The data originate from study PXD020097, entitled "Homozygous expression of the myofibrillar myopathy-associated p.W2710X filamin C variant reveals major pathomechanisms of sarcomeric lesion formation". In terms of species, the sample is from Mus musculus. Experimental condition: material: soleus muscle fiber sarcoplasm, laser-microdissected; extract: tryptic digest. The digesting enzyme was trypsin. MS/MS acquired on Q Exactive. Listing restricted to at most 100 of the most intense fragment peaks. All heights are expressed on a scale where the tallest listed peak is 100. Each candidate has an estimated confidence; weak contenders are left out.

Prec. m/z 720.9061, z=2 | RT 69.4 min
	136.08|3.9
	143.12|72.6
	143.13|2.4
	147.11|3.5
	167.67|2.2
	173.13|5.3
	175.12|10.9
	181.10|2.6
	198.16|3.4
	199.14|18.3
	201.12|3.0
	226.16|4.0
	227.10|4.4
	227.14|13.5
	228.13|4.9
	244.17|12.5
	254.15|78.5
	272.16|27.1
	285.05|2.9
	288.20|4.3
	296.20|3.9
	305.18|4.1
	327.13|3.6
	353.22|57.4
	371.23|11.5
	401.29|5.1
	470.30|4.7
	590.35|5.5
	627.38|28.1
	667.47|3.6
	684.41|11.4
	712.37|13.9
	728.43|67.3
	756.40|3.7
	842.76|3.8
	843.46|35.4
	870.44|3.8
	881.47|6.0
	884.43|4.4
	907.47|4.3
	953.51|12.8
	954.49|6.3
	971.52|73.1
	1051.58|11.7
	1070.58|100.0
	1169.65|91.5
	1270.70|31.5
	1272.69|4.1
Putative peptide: (+57.02)-ITVVQDTPEILR - leaning, 80%
Neutral mass: 1439.798 Da
Fragment annotation: [(143.12, "a1"), (173.13, "internal TV-CO"), (175.12, "y1"), (199.14, "internal VV"), (201.12, "internal TV"), (227.10, "internal PE"), (228.13, "internal VQ"), (244.17, "a2"), (254.15, "b2-H2O"), (272.16, "b2"), (288.20, "y2"), (353.22, "b3-H2O"), (371.23, "b3"), (401.29, "y3"), (470.30, "b4"), (627.38, "y5"), (728.43, "y6"), (843.46, "y7"), (953.51, "y8-H2O"), (954.49, "y8-NH3"), (971.52, "y8"), (1070.58, "y9"), (1169.65, "y10"), (1270.70, "y11")]